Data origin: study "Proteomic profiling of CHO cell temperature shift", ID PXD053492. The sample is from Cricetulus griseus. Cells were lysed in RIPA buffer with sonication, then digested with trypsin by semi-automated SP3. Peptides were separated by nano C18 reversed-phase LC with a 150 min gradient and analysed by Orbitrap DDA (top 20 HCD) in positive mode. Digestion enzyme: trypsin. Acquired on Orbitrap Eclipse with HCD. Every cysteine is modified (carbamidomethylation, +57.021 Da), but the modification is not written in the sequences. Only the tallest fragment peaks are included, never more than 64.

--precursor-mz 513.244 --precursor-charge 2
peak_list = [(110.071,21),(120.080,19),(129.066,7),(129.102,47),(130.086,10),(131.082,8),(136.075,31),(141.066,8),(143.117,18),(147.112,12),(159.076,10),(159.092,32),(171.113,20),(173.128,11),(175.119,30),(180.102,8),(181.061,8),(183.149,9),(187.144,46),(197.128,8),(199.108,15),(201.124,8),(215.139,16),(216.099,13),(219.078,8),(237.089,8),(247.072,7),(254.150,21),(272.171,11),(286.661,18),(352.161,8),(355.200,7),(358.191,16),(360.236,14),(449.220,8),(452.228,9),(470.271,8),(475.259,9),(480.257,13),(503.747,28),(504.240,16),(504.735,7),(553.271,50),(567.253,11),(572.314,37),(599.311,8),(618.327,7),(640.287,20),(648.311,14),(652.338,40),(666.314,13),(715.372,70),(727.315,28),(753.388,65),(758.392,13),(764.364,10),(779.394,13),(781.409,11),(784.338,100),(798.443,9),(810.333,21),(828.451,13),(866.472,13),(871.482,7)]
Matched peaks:
| m/z | ion |
|---|---|
| 784.338 | y7 |
| 175.119 | y1 |
| 727.315 | y6 |
| 640.287 | y5 |
| 120.080 | imm(F) |
| 504.240 | precursor-18^2+ |
| 480.257 | y4 |
| 449.220 | y8^2+ |
| 129.066 | b2 |
| 504.735 | precursor-17^2+ |
Ranked matches:
1. AGLGSCSFAR (high)
Modifications: only the fixed ones; Molecular formula: C42H68N14O14S; Intensity explained: 21%; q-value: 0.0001; Precursor neutral mass: 1024.473 Da
Likely interfering peptide: GTLTVTNYR, charge 2, m/z 512.77; its peaks: b2 159.076, y3 452.228, y4 553.271, y5 652.338, y6 753.388, y7 866.472